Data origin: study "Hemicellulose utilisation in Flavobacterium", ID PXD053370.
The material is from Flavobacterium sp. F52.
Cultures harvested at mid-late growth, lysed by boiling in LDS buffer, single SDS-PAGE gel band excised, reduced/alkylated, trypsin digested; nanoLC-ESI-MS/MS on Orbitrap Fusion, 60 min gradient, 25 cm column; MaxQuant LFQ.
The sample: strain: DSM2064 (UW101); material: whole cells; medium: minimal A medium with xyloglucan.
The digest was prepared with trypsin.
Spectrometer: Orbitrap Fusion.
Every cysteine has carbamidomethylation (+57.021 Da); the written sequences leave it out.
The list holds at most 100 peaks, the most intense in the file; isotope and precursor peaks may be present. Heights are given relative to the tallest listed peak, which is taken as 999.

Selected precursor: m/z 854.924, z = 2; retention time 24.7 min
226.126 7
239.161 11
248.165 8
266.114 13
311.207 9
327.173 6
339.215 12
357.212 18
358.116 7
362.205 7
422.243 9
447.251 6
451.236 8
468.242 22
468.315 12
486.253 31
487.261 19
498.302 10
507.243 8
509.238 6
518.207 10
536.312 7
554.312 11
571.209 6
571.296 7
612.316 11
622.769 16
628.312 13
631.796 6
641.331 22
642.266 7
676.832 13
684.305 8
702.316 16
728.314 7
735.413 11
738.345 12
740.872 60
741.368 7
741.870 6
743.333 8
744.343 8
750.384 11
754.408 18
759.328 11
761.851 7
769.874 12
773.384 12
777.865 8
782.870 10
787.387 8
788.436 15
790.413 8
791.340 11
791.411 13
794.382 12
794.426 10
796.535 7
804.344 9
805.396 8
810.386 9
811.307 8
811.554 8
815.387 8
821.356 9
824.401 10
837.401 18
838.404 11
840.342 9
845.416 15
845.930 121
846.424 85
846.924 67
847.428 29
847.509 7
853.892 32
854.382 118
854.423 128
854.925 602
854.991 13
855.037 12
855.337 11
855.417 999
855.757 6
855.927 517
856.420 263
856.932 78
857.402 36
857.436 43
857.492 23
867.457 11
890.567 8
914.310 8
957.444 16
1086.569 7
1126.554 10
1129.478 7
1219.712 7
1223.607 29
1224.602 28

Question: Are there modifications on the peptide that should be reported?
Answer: None.

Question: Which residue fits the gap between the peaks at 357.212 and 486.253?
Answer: The difference is 129.041, which corresponds to glutamate (E), residue mass 129.043.

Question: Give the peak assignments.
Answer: 248.17 = y2+, 357.21 = b3+, 362.21 = y3+, 468.24 = b4-H2O+, 486.25 = b4+, 487.26 = b4+ isotope, 612.32 = y11++, 676.83 = y12++, 735.41 = b7-H2O+, 740.87 = y13++, 741.37 = y13++ isotope, 741.87 = y13++ 2nd isotope, 743.33 = y6+, 790.41 = y14++, 824.40 = y7-H2O+, 845.93 = precursor-H2O++, 846.42 = precursor-H2O++ isotope, 846.92 = precursor-H2O++ 2nd isotope, 847.43 = precursor-H2O++ 3rd isotope, 854.93 = precursor++, 867.46 = b8+, 1126.55 = y10+, 1223.61 = y11+, 1224.60 = y11+ isotope

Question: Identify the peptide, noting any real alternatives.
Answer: EVKEPGINVSYMNTK [fairly confident]

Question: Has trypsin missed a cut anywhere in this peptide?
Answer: The enzyme failed to cut after K3, giving a count of 1.